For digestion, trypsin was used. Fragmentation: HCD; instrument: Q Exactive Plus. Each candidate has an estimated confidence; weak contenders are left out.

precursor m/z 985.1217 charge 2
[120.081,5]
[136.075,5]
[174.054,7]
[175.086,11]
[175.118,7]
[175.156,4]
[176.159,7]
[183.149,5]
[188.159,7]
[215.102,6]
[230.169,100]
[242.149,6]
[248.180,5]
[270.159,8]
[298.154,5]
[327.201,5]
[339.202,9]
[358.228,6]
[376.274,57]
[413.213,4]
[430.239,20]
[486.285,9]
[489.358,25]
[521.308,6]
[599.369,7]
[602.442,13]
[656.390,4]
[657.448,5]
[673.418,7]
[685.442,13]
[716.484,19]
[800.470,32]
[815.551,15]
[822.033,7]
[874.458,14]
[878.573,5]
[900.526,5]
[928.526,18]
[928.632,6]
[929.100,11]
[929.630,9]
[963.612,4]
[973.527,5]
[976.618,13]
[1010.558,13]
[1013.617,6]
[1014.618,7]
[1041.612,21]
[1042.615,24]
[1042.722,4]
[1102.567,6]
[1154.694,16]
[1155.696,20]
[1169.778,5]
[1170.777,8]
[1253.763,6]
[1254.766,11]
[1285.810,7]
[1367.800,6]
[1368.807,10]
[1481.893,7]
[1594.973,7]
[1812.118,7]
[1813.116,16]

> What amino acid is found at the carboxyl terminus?
K = lysine.

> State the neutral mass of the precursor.
Evaluating 2 × (m/z − 1.00728) gives 1968.229 Da.

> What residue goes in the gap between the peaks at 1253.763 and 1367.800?
Gap of 114.037 observed, consistent with residue mass 114.043 for asparagine (N).

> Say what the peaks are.
y1 +K(+229.16) (376.27), y2 +L (489.36), y3 +L (602.44), y4 +N (716.48), y5 +V (815.55), y6 +I (928.63), y8 +QL (1169.78), b2 +(+42.01)-AT (215.10), b4 +LK(+229.16) (685.44), b5 +D (800.47), b6 +Q (928.53), b7 +L (1041.61), b7²⁺ (521.31), b8 +I (1154.69), b9 +V (1253.76), b10 +N (1367.80), a4 (657.45), a6 (900.53), a7 (1013.62), p-NH3²⁺ (976.62), int IVN (327.20), tag ion (230.17), a7 13C (1014.62), b7 13C (1042.62), b8 13C (1155.70)

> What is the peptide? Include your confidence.
(+42.01)-ATLK(+229.16)DQLIVNLLK(+229.16)
Est. probability: 0.99

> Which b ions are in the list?
b2, b4, b5, b6, b7, b8, b9 and b10.

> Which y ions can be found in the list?
y1, y2, y3, y4, y5, y6 and y8.

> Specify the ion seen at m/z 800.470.
The ion b5 gives the peak at m/z 800.470; it corresponds to the first 5 residues (ATLKD), charge 1+.